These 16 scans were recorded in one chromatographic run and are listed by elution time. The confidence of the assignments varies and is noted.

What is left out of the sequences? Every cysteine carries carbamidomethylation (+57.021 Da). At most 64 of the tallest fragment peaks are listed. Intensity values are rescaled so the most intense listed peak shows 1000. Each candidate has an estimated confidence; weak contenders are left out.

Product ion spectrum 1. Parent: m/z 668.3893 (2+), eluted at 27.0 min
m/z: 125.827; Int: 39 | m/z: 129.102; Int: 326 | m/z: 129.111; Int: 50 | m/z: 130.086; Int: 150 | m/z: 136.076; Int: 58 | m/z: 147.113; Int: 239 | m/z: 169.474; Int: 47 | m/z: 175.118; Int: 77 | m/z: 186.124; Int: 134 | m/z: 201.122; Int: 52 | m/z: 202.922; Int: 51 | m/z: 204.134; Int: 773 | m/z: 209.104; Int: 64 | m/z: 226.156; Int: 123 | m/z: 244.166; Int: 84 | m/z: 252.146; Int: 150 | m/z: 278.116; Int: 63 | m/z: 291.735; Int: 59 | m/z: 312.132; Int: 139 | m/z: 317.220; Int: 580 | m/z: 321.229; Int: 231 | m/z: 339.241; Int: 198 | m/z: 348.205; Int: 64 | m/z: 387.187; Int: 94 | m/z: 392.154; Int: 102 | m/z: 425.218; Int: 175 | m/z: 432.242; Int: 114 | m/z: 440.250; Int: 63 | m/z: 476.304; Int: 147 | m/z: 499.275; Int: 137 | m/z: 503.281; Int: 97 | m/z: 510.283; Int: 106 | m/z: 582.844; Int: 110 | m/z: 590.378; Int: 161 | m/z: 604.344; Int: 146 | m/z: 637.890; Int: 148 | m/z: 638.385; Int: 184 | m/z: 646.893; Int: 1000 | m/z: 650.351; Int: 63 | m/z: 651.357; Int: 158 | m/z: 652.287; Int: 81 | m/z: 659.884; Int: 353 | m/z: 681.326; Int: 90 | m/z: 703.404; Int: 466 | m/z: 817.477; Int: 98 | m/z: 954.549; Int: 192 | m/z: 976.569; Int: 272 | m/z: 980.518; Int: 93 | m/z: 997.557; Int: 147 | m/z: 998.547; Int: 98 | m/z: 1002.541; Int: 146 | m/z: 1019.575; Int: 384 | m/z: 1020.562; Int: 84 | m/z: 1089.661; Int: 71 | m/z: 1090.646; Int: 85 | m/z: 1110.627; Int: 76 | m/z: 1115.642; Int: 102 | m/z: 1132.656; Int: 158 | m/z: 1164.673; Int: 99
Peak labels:
- 147.11: y1 +K
- 204.13: y2 +G
- 317.22: y3 +I
- 432.24: y4 +D
- 503.28: y5 +A
- 703.40: y7 +SL
- 997.56: y9 +HR[Deamidated]
- 499.28: y9^2
- 1110.63: y10 +I
- 604.34: y11^2 +P
- 226.16: b2 +KP
- 339.24: b3 +I
- 476.30: b4 +H
- 1019.58: b9
- 510.28: b9^2
- 1132.66: b10 +I
- 129.10: y1-H2O
- 130.09: y1-NH3
- 186.12: y2-H2O
- 980.52: y9-NH3
- 321.23: b3-H2O
- 1002.54: b9-NH3
- 1115.64: b10-NH3
- 659.88: p-NH3^2
- 201.12: internal-SL
- 348.21: internal-PIH
- 387.19: internal-SLAD
Best match: KPIHR[Deamidated]SLADIGK [probable, 90%]
Mods: citrullination on R5; Calculated mass: 1334.7670 Da; Backbone bonds with an ion: 10 of 11; Precursor neutral mass: 1334.764 Da

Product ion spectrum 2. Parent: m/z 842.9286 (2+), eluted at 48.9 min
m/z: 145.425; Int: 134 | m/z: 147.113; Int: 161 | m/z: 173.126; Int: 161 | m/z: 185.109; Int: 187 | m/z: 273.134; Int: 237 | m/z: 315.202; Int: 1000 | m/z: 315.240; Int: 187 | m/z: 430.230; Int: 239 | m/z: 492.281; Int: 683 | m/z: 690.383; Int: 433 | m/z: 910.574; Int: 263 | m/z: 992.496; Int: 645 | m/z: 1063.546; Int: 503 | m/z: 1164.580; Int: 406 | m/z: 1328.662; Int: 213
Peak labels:
- 147.11: y1 +K
- 492.28: y4 +PTF
- 690.38: y6 +PT
- 992.50: y10
- 1063.55: y11 +A
- 1164.58: y12 +T
- 173.13: a2
Best match: LSRYTAGSASPTPTFK isolated at M+1 [probable, 85%]
Mods: none; Calculated mass: 1682.8628 Da; Backbone bonds with an ion: 6 of 15; Precursor neutral mass: 1683.843 Da (M+1 peak)

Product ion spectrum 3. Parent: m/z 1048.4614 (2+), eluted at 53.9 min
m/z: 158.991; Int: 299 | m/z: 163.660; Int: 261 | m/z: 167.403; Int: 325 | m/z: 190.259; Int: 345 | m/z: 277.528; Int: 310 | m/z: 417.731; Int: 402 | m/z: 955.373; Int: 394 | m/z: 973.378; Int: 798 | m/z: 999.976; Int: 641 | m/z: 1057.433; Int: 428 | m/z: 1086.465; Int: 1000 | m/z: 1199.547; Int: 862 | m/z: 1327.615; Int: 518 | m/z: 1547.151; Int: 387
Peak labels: nothing assigned
Best match: no reliable match
Precursor neutral mass: 2094.908 Da

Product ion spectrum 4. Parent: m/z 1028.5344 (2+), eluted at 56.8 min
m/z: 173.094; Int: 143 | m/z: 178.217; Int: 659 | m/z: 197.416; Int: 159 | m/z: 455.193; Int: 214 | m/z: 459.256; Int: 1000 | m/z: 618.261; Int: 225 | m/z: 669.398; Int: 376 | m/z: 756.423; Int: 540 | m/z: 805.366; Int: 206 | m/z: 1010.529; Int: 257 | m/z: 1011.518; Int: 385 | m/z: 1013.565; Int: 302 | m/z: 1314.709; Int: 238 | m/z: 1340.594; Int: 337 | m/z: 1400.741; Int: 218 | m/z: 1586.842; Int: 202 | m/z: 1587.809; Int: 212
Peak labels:
- 459.26: y5
- 669.40: y7 +PI
- 756.42: y8 +S
- 1013.57: y11 +ASV
- 1400.74: y15
- 1586.84: y17 +SV
Best match: TPN[Deamidated]RSVSSNVASVSPIPAGSK [probable, 85%]
Mods: deamidation on N3; Calculated mass: 2055.0596 Da; Backbone bonds with an ion: 6 of 20; Precursor neutral mass: 2055.054 Da

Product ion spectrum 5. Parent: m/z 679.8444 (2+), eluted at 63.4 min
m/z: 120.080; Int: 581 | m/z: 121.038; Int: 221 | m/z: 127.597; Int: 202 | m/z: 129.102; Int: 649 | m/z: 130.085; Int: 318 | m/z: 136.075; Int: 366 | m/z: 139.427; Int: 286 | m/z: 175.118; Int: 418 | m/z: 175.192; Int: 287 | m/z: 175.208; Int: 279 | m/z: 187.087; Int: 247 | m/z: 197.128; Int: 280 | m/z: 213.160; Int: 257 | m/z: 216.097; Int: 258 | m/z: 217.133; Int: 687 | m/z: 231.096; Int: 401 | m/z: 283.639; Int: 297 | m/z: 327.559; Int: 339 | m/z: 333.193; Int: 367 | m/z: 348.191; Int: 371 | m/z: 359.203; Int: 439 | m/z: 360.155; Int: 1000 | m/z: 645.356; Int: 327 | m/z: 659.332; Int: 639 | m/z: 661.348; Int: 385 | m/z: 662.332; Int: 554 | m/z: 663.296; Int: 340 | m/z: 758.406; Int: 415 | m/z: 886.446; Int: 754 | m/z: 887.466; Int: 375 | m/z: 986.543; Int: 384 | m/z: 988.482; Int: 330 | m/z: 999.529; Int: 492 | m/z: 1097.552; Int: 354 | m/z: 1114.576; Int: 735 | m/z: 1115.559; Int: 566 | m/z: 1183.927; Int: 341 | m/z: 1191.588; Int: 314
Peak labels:
- 175.12: y1 +R
- 359.20: y3 +PS
- 659.33: y5 +YH
- 758.41: y6 +V
- 886.45: y7 +Q
- 999.53: y8 +L
- 1114.58: y9 +D
- 360.16: b3 +PFD
- 1097.55: b9
- 217.13: a2
- 120.08: imm F
- 136.08: imm Y
Best match: PFDLQVYHPSR [confident, 99%]
Mods: none; Calculated mass: 1357.6779 Da; Backbone bonds with an ion: 8 of 10; Precursor neutral mass: 1357.674 Da

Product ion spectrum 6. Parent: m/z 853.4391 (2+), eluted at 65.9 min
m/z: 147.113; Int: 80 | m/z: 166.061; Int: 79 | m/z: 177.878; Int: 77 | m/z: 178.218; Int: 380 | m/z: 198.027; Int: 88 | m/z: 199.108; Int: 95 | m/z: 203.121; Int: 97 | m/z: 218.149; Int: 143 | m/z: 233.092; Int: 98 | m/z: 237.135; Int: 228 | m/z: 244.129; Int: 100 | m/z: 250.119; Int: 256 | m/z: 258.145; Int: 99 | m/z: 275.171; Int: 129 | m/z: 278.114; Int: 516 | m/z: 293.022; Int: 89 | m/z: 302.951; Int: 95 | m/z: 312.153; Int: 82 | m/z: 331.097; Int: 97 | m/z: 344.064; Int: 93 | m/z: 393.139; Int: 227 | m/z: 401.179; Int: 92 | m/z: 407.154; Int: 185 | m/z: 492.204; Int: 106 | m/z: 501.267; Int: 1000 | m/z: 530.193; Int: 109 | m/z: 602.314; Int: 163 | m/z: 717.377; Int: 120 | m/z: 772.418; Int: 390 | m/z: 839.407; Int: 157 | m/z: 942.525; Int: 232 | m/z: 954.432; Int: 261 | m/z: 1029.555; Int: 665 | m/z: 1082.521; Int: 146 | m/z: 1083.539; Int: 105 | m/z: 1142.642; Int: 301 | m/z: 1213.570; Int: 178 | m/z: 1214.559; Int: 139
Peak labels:
- 147.11: y1 +K
- 275.17: y2 +Q
- 501.27: y4 +PE
- 602.31: y5 +T
- 772.42: y7 +GL
- 942.53: y9 +GL
- 1029.56: y10 +S
- 1142.64: y11 +I
- 258.15: y2-NH3
- 199.11: internal-TP
- 401.18: internal-N[Deamidated]ER
Best match: YN[Deamidated]ERISGLGLTPEQK [likely, 75%]; alternatively YNERISGLGLTPEQK isolated at M+1 [unlikely, 15%]
Either deamidation, or the instrument picked a heavier isotope.
Precursor neutral mass: 1704.864 Da

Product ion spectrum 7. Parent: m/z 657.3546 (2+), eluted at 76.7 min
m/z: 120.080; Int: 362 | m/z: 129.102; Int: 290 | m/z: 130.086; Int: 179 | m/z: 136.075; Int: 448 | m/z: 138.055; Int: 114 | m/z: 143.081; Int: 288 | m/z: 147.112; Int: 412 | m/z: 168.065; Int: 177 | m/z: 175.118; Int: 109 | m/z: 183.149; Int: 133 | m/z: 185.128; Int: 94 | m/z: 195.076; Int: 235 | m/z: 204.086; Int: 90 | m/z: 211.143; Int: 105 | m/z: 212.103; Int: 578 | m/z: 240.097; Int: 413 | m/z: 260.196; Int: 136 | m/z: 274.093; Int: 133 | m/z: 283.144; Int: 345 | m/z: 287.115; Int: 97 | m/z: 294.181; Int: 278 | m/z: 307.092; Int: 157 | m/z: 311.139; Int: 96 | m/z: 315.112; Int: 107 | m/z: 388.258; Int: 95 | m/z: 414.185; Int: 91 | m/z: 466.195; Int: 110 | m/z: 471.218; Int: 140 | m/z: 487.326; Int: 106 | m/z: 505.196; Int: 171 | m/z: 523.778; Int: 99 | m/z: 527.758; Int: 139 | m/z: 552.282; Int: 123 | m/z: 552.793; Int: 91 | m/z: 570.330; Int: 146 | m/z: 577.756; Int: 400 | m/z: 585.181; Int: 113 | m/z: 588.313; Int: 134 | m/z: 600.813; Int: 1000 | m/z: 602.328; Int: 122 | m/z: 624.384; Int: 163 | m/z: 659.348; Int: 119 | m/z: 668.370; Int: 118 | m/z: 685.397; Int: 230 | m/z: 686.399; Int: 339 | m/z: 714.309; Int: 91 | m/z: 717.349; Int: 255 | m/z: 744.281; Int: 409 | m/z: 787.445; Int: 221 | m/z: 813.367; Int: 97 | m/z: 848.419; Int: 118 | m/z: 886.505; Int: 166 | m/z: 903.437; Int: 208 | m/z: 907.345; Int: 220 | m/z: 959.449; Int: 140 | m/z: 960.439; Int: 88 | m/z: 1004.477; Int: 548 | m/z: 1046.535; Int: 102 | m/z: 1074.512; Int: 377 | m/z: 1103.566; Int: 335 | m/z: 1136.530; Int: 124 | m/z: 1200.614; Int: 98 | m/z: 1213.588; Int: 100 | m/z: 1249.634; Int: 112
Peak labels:
- 147.11: y1 +K
- 260.20: y2 +L
- 388.26: y3 +Q
- 487.33: y4 +V
- 624.38: y5 +H
- 787.45: y6 +Y
- 886.51: y7 +V
- 1046.54: y8 +C
- 523.78: y8^2
- 1103.57: y9 +G
- 552.28: y9^2
- 1200.61: y10 +P
- 600.81: y10^2
- 211.14: b2 +LP
- 527.76: b9^2
- 129.10: y1-H2O
- 130.09: y1-NH3
- 183.15: a2
- 315.11: internal-PGC
- 136.08: imm Y
Best match: LPGCVYHVQLK [confident, 99%]
Mods: only the fixed ones; Calculated mass: 1312.6962 Da; Backbone bonds with an ion: 10 of 10; Precursor neutral mass: 1312.695 Da

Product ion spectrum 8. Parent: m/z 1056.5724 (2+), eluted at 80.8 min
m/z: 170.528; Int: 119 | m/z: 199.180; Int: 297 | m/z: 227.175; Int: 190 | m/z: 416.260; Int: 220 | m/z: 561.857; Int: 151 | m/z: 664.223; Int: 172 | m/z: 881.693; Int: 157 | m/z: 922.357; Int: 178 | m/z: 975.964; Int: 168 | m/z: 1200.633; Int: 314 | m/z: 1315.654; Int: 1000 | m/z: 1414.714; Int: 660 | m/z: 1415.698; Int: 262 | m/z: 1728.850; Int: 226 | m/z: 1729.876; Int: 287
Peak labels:
- 416.26: y3 +LQR
- 1200.63: y10
- 1315.65: y11 +D
- 1414.71: y12 +V
- 1729.88: y15 +SN[Deamidated]L
- 227.18: b2 +LI
- 199.18: a2
Best match: LIRSN[Deamidated]LVDNTNQVEVLQR [likely, 75%]
Precursor neutral mass: 2111.130 Da

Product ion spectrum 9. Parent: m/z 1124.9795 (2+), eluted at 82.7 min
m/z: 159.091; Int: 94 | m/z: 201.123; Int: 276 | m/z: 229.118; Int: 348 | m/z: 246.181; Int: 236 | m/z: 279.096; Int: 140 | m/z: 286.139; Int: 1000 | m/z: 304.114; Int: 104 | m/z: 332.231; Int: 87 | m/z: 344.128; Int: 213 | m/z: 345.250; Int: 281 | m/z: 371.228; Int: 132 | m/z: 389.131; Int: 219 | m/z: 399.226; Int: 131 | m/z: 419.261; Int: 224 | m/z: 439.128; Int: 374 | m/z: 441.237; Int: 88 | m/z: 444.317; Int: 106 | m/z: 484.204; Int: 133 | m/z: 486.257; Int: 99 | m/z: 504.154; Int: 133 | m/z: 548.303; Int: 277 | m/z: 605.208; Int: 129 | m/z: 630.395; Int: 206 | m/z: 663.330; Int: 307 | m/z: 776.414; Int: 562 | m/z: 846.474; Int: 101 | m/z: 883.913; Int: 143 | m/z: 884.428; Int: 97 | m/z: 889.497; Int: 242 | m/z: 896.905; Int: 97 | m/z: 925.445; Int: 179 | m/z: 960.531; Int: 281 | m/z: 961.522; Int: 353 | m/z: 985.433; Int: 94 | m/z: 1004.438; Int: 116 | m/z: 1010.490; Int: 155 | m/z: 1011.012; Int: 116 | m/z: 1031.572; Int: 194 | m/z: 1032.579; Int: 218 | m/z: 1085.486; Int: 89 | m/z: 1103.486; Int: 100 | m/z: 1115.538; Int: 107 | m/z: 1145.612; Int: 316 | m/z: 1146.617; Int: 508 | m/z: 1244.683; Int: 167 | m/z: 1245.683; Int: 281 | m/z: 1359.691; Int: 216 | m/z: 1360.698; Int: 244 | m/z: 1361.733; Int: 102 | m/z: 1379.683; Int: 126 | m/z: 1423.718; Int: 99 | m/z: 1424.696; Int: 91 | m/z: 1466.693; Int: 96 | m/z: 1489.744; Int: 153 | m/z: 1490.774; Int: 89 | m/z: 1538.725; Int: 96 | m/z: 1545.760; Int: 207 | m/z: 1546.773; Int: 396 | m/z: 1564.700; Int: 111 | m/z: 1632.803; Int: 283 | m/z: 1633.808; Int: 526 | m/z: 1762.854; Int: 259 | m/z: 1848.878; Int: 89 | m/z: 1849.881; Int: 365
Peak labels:
- 246.18: y2 +VK
- 345.25: y3 +V
- 444.32: y4 +V
- 630.40: y5 +W
- 846.47: y7 +TD
- 279.10: b2 +YD
- 439.13: b3 +C
- 1360.70: y12-H2O
- 159.09: imm W
Best match: YDCPMDSSSSRDTDWVVVK isolated at M+2 [likely, 75%]
Precursor neutral mass: 2247.944 Da (M+2 peak)

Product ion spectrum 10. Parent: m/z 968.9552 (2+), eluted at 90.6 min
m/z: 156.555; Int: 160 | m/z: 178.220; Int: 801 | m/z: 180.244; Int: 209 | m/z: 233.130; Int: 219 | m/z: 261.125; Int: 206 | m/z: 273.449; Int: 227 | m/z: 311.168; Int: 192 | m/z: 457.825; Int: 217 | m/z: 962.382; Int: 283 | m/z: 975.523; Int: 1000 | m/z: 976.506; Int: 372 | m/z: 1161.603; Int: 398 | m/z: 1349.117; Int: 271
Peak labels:
- 975.52: y9
- 1161.60: y10 +W
- 261.13: b2 +PY
- 962.38: b7
- 233.13: a2
Best match: PYQEEEWPQGFGQLTK [possible, 60%]
Precursor neutral mass: 1935.896 Da

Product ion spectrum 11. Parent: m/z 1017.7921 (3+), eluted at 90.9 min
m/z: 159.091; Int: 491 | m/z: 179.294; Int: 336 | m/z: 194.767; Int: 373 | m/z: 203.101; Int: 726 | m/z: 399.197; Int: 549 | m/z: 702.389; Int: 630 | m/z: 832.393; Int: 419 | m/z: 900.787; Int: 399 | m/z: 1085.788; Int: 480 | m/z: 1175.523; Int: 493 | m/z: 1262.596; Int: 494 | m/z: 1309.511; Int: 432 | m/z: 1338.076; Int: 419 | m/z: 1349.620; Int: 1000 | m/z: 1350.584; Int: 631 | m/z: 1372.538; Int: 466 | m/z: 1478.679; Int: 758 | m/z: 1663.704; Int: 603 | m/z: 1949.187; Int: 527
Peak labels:
- 399.20: y3 +HDK
- 832.39: y7
- 1350.58: y12
- 203.10: b2 +TT
- 1338.08: y23-H2O^2
- 159.09: imm W
Best match: TTRSSSQYIESFWQSSQSQ[Deamidated]NFTAHDK [unlikely, 20%]; alternatively TTRSSSQYIESFWQSSQ[Deamidated]SQNFTAHDK [unlikely, 15%]; alternatively TTRSSSQYIESFWQ[Deamidated]SSQSQNFTAHDK [unlikely, 5%]; alternatively TTRSSSQYIESFWQSSQSQN[Deamidated]FTAHDK [unlikely, 5%]
Precursor neutral mass: 3050.354 Da

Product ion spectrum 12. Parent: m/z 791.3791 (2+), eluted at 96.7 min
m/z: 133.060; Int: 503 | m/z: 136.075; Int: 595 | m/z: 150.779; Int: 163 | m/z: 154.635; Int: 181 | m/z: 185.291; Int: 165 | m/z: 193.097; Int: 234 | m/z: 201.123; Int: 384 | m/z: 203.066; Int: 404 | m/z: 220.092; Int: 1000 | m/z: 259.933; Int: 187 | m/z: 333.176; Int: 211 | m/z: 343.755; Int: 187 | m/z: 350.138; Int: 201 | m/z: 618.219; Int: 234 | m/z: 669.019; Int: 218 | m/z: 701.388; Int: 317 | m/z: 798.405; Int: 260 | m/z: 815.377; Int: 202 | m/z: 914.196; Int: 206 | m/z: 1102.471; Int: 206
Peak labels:
- 133.06: y1 +N
- 220.09: y2 +S
- 333.18: y3 +I
- 701.39: y7
- 350.14: b3 +GYE
- 203.07: y2-NH3
- 618.22: b6-NH3
- 193.10: a2
- 201.12: internal-IS
- 136.08: imm Y
Best match: GYENGNFVGPTIISN [probable, 90%]
Mods: none; Calculated mass: 1580.7471 Da; Backbone bonds with an ion: 5 of 14; Precursor neutral mass: 1580.744 Da

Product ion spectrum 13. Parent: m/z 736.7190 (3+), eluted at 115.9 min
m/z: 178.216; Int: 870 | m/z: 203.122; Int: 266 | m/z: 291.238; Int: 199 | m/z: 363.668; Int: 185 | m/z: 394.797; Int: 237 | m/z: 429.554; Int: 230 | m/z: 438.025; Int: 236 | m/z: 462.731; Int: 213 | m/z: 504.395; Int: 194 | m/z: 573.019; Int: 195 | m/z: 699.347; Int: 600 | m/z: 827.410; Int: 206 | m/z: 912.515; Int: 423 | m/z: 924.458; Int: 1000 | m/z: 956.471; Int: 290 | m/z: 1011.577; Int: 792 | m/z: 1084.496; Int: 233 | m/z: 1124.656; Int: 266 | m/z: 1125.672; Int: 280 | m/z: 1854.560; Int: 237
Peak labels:
- 699.35: y6
- 827.41: y8 +GA
- 924.46: y9 +P
- 462.73: y9^2
- 1084.50: y10 +C
- 912.52: b9
- 1011.58: b10 +V
- 1124.66: b11 +I
Best match: KGTVLLADNVICPGAPDFLAH [probable, 90%]
Mods: only the fixed ones; Calculated mass: 2207.1409 Da; Backbone bonds with an ion: 6 of 20; Precursor neutral mass: 2207.135 Da

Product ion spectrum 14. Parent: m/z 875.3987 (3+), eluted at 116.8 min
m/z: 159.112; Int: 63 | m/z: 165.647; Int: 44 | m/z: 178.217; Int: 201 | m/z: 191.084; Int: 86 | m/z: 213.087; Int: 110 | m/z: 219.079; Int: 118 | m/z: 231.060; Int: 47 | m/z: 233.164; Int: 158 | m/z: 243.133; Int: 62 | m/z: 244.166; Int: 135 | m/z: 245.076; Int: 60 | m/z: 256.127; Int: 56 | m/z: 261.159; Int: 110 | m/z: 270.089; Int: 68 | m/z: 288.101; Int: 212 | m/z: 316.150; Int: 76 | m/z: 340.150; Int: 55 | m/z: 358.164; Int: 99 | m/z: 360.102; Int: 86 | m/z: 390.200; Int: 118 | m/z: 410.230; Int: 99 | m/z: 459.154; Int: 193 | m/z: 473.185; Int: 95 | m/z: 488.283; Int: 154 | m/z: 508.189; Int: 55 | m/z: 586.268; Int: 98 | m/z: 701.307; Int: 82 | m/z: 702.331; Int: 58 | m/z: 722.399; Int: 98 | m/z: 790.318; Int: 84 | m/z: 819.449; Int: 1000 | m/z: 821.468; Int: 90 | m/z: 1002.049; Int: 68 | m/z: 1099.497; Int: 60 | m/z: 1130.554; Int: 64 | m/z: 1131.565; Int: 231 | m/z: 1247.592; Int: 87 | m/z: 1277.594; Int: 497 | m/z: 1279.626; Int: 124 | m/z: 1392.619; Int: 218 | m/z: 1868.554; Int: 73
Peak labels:
- 244.17: y2 +PK
- 488.28: y4 +PF
- 722.40: y6 +PH
- 819.45: y7 +P
- 410.23: y7^2
- 1277.59: y11
- 1392.62: y12 +D
- 219.08: b2 +MS
- 288.10: b3-H2O
- 191.08: a2
- 213.09: internal-DP
- 231.06: internal-DD
- 243.13: internal-EL
- 245.08: internal-DE
- 316.15: internal-SVE
- 360.10: internal-DDE
- 459.15: internal-DPDM
- 473.19: internal-ELDD
Best match: MSSVELDDELLDPDMDPPHPFPK [probable, 90%]
Mods: none; Calculated mass: 2623.1822 Da; Backbone bonds with an ion: 7 of 22; Precursor neutral mass: 2623.174 Da

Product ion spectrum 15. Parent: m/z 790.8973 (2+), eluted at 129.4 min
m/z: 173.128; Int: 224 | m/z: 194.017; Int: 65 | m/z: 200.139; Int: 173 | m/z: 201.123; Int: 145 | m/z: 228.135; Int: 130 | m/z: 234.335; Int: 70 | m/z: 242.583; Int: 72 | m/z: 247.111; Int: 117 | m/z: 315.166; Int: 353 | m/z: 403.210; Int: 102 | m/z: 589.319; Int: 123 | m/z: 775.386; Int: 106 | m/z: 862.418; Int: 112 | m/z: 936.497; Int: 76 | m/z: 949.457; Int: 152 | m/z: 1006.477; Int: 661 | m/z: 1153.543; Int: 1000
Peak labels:
- 247.11: y2 +PM
- 403.21: y3 +R
- 589.32: y5 +SV
- 775.39: y6 +W
- 862.42: y7 +S
- 949.46: y8 +S
- 1006.48: y9 +G
- 1153.54: y10 +F
- 201.12: b2 +SL
- 315.17: b3 +N
- 173.13: a2
- 200.14: internal-LN-CO
- 228.14: internal-LN
Best match: SLNIFGSSWSVRPM [confident, 99%]
Mods: none; Calculated mass: 1579.7817 Da; Backbone bonds with an ion: 10 of 13; Precursor neutral mass: 1579.780 Da

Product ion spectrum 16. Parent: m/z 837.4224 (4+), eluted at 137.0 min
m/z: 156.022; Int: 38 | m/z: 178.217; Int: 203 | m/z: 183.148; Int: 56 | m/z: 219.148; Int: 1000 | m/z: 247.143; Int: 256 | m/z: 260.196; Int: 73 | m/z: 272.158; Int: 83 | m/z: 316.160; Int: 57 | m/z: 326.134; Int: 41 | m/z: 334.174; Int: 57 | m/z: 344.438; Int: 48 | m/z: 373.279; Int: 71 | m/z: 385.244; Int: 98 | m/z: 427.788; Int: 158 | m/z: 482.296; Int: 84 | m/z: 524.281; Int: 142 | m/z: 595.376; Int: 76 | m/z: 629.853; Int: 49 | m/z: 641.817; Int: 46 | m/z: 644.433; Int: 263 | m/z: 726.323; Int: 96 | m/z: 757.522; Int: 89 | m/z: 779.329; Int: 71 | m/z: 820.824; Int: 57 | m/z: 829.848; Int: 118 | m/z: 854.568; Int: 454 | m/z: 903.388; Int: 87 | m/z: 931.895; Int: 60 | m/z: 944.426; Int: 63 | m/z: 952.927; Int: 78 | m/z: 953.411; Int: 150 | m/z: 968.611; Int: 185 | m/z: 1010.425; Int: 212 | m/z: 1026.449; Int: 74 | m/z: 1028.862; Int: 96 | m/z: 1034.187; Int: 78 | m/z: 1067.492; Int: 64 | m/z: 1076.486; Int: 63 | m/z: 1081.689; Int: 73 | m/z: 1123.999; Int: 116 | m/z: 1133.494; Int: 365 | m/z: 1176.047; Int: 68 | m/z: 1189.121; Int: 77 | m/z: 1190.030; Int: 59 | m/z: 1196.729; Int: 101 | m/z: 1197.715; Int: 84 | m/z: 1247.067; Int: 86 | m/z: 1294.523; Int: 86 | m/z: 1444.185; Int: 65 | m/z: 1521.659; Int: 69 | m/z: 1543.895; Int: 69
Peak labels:
- 260.20: y2 +LK
- 373.28: y3 +I
- 644.43: y6 +TGI
- 757.52: y7 +L
- 854.57: y8 +P
- 427.79: y8^2
- 968.61: y9 +N
- 1081.69: y10 +I
- 1196.73: y11 +D
- 1543.90: y14 +TFV
- 1034.19: y28^3
- 247.14: b2 +FV
- 334.17: b3 +S
- 952.93: b17^2
- 1026.45: b18^2 +F
- 1133.49: b20^2 +VD
- 1190.03: b21^2 +I
- 1247.07: b22^2 +N
- 316.16: b3-H2O
- 219.15: a2
- 272.16: internal-SAI
- 385.24: internal-LTGI
- 482.30: internal-PLTGI
- 595.38: internal-PLTGII
Best match: FVSAIEGMHPNQED[Dehydrated]HETFVDINPLTGIILK [unlikely, 15%]; alternatively FVSAIE[Dehydrated]GMHPNQEDHETFVDINPLTGIILK [unlikely, 5%]; alternatively FVSAIEGMHPNQE[Dehydrated]DHETFVDINPLTGIILK [unlikely, 5%]; alternatively FVSAIEGMHPNQEDHE[Dehydrated]TFVDINPLTGIILK [unlikely, 5%]
The doubt is over which residue is modified.
Precursor neutral mass: 3345.660 Da

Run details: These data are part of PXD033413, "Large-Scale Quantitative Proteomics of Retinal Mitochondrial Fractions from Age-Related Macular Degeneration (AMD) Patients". Sample organism: Homo sapiens. Conditions of this sample: material: retinal pigment epithelium, organelle-enriched fraction; clinical group: early AMD (Minnesota Grading System stage 2). Digestion enzyme: trypsin. Measurements were performed with Orbitrap Fusion Lumos as the instrument.